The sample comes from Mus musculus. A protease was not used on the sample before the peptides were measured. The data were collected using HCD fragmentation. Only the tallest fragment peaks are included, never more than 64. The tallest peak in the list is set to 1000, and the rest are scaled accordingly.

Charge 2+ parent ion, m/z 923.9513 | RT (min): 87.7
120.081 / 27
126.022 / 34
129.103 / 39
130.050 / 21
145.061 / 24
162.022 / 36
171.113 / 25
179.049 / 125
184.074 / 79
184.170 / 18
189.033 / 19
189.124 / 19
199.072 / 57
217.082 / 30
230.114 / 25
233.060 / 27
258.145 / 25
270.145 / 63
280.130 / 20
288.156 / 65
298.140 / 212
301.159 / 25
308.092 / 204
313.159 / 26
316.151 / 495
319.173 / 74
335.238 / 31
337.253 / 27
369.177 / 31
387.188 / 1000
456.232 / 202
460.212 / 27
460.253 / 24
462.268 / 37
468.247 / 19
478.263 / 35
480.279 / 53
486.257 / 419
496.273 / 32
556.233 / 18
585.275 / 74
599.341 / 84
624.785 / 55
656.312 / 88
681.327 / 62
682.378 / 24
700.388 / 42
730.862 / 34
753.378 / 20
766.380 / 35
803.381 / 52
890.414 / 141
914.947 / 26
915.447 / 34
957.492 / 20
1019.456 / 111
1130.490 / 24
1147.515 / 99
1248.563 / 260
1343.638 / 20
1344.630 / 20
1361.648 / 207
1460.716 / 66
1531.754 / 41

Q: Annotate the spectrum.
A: 319.17 [y3] | 456.23 [y4] | 585.28 [y5] | 656.31 [y6] | 803.38 [y7] | 890.41 [y8] | 1019.46 [y9] | 1147.52 [y10] | 1248.56 [y11] | 624.79 [y11++] | 1361.65 [y12] | 681.33 [y12++] | 1460.72 [y13] | 730.86 [y13++] | 1531.75 [y14] | 766.38 [y14++] | 130.05 [b1] | 217.08 [b2] | 316.15 [b3] | 387.19 [b4] | 486.26 [b5] | 599.34 [b6] | 700.39 [b7] | 957.49 [b9] | 145.06 [y2-H2O] | 1130.49 [y10-NH3] | 1343.64 [y12-H2O] | 1344.63 [y12-NH3] | 199.07 [b2-H2O] | 298.14 [b3-H2O] | 369.18 [b4-H2O] | 468.25 [b5-H2O] | 682.38 [b7-H2O] | 288.16 [a3] | 914.95 [prec-H2O++] | 915.45 [prec-NH3++] | 171.11 [VA internal] | 230.11 [TQ internal] | 258.15 [SVA internal] | 120.08 [imm. F]

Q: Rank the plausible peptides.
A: [+42.0106]-SSVAVLTQESFAEHRSG
Certainty: almost certain, 99%

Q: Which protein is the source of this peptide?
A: Vigilin (Hdlbp, Q8VDJ3), residues 2 to 18.

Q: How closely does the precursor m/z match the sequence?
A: The m/z calculates to 923.9501, so the error is +1.3 ppm.

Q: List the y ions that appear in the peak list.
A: y3, y4, y5, y6, y7, y8, y9, y10, y11, y12, y13 and y14.